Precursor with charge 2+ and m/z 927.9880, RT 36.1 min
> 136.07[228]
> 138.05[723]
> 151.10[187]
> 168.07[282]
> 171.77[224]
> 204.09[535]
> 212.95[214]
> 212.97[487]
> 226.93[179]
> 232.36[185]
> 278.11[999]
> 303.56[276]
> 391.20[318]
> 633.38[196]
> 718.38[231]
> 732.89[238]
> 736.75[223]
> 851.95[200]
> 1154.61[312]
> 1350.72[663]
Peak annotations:
ion	m/z
y6	718.38
y10	1154.61
y12 +PV	1350.72
y13++ +N	732.89
b2 +YN	278.11
b3 +I	391.20
imm Y	136.07
Top hit: YNINPVSLHVGKQEEK (90%)
Chemical formula: C82H131N23O26; Monoisotopic mass: 1853.9636 Da; Precursor error: -1.1 ppm; From protein: Alpha-aminoadipic semialdehyde synthase, mitochondrial (AASS, A8E657); Location: 524-539; Taxon: Bos taurus

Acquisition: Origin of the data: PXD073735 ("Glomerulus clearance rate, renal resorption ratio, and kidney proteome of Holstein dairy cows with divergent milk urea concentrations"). The specimen is from Bos taurus. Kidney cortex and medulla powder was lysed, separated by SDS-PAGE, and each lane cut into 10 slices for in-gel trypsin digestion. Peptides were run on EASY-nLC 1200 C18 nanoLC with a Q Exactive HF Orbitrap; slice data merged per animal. Sample details: strain: German Holstein; material: kidney cortex and medulla; medium: total mixed ration, 15% crude protein. Proteins were subjected to digestion with trypsin. Tandem mass spectra were obtained on Q Exactive HF.